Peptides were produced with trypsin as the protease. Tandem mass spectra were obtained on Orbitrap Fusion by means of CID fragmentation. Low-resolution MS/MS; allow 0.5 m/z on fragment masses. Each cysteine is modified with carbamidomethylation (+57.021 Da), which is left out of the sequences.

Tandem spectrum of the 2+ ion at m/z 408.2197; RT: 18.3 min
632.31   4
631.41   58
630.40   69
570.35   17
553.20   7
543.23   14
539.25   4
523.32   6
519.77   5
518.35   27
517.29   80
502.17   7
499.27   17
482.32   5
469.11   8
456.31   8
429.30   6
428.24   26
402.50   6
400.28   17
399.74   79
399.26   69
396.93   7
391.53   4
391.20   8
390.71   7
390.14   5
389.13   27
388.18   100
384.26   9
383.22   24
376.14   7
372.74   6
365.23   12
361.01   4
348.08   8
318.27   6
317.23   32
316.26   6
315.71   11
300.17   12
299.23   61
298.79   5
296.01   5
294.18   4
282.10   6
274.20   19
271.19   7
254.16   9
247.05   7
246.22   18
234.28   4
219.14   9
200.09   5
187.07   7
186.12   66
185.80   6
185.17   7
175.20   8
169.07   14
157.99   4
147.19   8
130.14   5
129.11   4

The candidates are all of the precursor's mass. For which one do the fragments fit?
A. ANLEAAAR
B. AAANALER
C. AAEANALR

The answer is ANLEAAAR, option A. b and y ions with a match: 13 for A, 3 for B and 2 for C.

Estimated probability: 0.99
Peak assignments: 169.07 is b_2-NH3+, 175.20 is y_1+, 186.12 is b_2+, 246.22 is y_2+, 271.19 is a_3+, 282.10 is b_3-NH3+, 299.23 is b_3+, 315.71 is y_6++, 317.23 is y_3+, 388.18 is y_4+, 389.13 is y_4+ isotope, 399.26 is precursor-H2O++, 428.24 is b_4+, 429.30 is b_4+ isotope, 482.32 is b_5-NH3+, 499.27 is b_5+, 517.29 is y_5+, 518.35 is y_5+ isotope, 553.20 is b_6-NH3+, 570.35 is b_6+, 630.40 is y_6+